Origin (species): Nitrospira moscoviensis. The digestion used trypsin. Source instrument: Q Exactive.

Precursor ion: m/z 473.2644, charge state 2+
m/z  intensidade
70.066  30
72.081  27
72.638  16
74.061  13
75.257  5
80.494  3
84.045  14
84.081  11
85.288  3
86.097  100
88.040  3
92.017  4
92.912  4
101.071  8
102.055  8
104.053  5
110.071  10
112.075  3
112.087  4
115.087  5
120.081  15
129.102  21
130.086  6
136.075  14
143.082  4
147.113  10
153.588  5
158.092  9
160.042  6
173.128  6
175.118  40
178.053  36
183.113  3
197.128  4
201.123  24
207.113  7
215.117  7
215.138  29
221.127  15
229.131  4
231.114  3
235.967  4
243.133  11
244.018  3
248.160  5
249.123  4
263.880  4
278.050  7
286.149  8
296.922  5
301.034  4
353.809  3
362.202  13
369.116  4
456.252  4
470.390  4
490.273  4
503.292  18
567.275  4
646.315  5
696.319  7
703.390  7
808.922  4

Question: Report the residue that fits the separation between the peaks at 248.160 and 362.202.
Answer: That is a gap of 114.042, so it matches asparagine (N) (residue mass 114.043).

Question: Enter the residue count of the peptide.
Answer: 8 residues.

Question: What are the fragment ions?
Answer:
ion	m/z
imm(V)	72.081
imm(T)	74.061
imm(E-H2O)	84.045
imm(K-NH3)	84.081
imm(L/I)	86.097
imm(E)	102.055
y(1)-H2O	129.102
y(1)-NH3	130.086
y(1)	147.113
a(2)	215.138
b(2)	243.133
y(2)	248.160
y(3)	362.202
y(6)	703.390

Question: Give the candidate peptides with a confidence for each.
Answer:
#1 LEELVNTK 85%
#2 another sequence or form 15%

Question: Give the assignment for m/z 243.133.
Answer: mz=243.133; ion=b(2); description=the first 2 residues (LE), charge 1+

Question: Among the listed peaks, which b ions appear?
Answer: b2.

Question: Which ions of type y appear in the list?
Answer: y1, y2, y3 and y6.